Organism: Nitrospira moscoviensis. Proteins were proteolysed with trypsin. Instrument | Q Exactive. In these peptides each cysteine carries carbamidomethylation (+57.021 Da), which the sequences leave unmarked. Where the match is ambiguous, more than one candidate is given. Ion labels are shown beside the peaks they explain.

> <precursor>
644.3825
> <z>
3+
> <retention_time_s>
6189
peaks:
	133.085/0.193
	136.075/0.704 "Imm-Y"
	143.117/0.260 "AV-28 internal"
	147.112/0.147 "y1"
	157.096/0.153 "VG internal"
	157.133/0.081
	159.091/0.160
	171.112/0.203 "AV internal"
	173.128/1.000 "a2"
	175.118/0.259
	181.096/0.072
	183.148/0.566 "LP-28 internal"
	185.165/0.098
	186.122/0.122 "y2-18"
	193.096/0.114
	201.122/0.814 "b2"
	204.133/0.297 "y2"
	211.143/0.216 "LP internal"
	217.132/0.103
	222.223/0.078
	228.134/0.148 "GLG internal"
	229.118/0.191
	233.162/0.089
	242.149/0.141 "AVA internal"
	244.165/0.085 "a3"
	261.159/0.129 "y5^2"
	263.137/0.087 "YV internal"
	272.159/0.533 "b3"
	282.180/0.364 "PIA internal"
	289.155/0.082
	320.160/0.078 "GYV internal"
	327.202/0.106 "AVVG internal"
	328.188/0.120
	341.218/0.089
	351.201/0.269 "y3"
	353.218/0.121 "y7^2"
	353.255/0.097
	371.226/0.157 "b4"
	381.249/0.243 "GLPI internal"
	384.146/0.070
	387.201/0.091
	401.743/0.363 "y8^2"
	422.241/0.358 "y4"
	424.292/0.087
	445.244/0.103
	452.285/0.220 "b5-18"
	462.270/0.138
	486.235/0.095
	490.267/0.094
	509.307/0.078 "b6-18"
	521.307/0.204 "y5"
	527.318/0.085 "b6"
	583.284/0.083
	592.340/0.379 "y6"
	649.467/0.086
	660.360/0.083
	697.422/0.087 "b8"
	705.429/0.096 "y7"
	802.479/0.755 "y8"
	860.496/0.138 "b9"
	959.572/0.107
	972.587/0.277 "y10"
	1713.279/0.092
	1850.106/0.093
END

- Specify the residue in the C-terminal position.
  Lysine, symbol K.

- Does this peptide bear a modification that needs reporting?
  No, nothing to report.

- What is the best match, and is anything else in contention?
  SIAVVGLGYVGLPIAVAFGK (prob. 99%)

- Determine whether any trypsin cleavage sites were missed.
  It has none.

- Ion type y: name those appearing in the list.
  y1, y2, y3, y4, y5, y6, y7, y8 and y10.

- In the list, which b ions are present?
  b2, b3, b4, b6, b8 and b9.

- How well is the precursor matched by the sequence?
  A theoretical m/z of 644.3837 puts the error at -1.8 ppm.